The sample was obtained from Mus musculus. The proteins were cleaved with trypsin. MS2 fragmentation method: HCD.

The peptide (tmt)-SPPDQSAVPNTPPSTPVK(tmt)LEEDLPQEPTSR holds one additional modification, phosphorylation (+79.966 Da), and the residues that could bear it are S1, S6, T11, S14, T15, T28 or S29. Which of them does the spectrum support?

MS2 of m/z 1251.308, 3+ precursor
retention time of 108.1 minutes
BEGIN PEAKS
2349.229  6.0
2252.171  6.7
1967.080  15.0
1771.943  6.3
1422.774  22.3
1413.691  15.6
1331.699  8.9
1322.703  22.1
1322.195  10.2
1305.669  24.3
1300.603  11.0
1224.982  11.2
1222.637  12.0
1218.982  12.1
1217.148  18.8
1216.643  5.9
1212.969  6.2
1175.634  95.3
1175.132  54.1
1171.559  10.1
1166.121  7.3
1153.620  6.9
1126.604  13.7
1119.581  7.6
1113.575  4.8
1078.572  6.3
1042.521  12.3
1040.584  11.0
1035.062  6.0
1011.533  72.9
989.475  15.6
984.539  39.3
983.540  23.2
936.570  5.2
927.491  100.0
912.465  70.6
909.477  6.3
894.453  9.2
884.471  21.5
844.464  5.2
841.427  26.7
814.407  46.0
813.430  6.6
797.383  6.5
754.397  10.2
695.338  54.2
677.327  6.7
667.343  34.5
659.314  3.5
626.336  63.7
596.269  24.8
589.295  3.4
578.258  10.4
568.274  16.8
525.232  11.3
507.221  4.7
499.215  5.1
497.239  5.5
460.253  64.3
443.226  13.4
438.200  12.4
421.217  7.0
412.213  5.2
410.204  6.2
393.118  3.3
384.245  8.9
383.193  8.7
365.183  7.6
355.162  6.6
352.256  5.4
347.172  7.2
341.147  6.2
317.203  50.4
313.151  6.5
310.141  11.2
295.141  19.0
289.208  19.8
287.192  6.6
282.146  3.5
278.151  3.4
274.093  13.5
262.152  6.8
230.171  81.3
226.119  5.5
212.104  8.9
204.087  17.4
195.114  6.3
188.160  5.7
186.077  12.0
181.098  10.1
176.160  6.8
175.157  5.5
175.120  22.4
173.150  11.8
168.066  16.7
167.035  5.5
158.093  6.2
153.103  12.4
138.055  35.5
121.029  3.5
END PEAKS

Placement on T11 fits y18(2+) at 1126.604 and y19(2+) at 1175.132; placement on S14 does not. The modification must be on T11, not on T15, to fit y18(2+) at 1126.604 and y19(2+) at 1175.132. Evidence: b6 at 841.427, b7 at 912.465 and b8 at 1011.533. Fits T11. Does not fit S6. Modified at T11: (tmt)-SPPDQSAVPNT(ph)PPSTPVK(tmt)LEEDLPQEPTSR.

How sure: 0.99
Fragment annotation: {"y1-NH3": 158.093, "y1": 175.120, "int PP": 195.114, "int PN": 212.104, "int PQ": 226.119, "whole tag": 230.171, "y2": 262.152, "int PPS": 282.146, "a1": 289.208, "int PPD": 310.141, "b1": 317.203, "int PDQ": 341.147, "int PQE": 355.162, "int PPST": 383.193, "int PNT(ph)": 393.118, "int PPDQ": 438.200, "y4-NH3": 443.226, "y4": 460.253, "int PDQSA": 499.215, "int PPDQS": 525.232, "y5": 589.295, "int PPDQSA": 596.269, "b4": 626.336, "b5": 754.397, "y7-NH3": 797.383, "a6": 813.430, "y7": 814.407, "b6": 841.427, "a7": 884.471, "b7-H2O": 894.453, "y8-H2O": 909.477, "b7": 912.465, "y8": 927.491, "a8": 983.540, "b8": 1011.533, "y9": 1042.521, "y18(2+)": 1126.604, "y19-H2O(2+)": 1166.121, "y10": 1171.559, "y19(2+)": 1175.132, "y19(2+) isotope": 1175.634, "y20-H3PO4(2+)": 1216.643, "b10": 1222.637, "y11": 1300.603, "b11-H3PO4": 1305.669, "y22-H3PO4(2+)": 1322.195, "y22-H3PO4(2+) isotope": 1322.703, "y12": 1413.691, "y15": 1967.080}